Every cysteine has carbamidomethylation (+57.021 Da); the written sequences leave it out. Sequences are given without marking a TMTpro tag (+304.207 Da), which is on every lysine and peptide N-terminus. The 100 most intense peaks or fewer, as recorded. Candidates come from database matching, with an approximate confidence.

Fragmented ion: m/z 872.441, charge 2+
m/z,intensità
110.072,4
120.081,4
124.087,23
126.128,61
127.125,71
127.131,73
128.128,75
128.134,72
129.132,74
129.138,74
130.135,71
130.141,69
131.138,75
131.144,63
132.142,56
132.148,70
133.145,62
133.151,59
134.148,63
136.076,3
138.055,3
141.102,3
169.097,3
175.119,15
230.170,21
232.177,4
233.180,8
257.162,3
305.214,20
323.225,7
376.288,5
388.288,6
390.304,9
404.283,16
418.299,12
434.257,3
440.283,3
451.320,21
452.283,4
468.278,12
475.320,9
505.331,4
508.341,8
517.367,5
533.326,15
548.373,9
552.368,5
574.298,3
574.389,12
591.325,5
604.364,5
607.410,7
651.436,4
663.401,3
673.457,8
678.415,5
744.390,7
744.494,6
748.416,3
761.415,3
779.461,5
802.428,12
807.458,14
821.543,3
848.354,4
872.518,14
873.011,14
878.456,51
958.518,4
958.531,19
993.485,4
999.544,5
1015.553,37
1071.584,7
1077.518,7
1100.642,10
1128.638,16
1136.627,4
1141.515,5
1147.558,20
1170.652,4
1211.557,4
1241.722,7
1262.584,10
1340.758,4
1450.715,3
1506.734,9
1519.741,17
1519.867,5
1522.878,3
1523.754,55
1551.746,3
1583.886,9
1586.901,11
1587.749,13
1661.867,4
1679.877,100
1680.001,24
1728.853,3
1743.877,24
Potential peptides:
1) IDAM[Oxidation]N[Deamidated]GVMGPYVR [almost certain]
Backbone bonds with an ion: 7 of 12
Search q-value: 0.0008
Source protein: Phosphoglucomutase-like protein 5 (PGM5, A0A9F2WHC1)
Species: Python bivittatus
Neutral mass: 1742.867 Da
Order taken from the database: G6-M8, G9-V12
Peak identities:
175.119,y1+
591.325,y5+
878.456,y8+
993.485,y9+
1211.557,y11+
418.299,b1+
533.326,b2+
604.364,b3+
257.162,y2-NH3+
574.298,y5-NH3+
1147.558,y11-CH4SO+
1262.584,y12-CH4SO+
802.428,b5-CH4SO+
958.518,b7-CH4SO+
1551.746,b12-H2O+
390.304,a1+
505.331,a2+
1743.877,precursor+
136.076,immonium Y
305.214,whole tag
126.128,tag reporter
127.125,tag reporter
127.131,tag reporter
128.128,tag reporter
128.134,tag reporter
129.132,tag reporter
129.138,tag reporter
130.135,tag reporter
130.141,tag reporter
131.138,tag reporter
131.144,tag reporter
132.142,tag reporter
132.148,tag reporter
133.145,tag reporter
133.151,tag reporter
134.148,tag reporter

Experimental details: organism=Python bivittatus. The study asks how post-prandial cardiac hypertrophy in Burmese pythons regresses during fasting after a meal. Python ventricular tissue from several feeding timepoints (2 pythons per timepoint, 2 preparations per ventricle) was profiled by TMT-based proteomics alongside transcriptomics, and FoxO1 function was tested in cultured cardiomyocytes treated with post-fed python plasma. Experimental condition: material: heart ventricle tissue; mixed: pooled feeding timepoints (TMT multiplex). Peptides were generated by digestion with trypsin. Recorded on Q Exactive HF-X. These are deconvoluted peaks, so an ion of higher charge, the precursor included, can appear at its 1+ m/z.